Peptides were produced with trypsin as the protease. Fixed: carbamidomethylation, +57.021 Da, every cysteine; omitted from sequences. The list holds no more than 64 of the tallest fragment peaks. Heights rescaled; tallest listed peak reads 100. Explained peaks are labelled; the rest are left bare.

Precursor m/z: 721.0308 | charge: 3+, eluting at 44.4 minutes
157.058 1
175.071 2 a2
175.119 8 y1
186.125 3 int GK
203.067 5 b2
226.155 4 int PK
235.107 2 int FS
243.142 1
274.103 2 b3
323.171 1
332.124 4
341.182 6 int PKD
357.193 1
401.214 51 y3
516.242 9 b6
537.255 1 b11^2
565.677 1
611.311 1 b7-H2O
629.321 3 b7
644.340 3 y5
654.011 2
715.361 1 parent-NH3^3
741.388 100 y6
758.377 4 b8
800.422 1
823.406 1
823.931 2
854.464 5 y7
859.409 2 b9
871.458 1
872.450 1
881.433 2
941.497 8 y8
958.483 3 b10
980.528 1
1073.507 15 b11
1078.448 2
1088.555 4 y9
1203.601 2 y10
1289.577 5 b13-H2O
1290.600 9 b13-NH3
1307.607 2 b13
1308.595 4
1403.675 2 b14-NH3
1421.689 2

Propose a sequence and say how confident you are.
SDAGGKIETVDFSIPKDPER
Match probability: 99%

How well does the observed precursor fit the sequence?
Referenced to the computed m/z of 721.0306, the error is +0.3 ppm.

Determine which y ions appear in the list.
y1, y3, y5, y6, y7, y8, y9 and y10.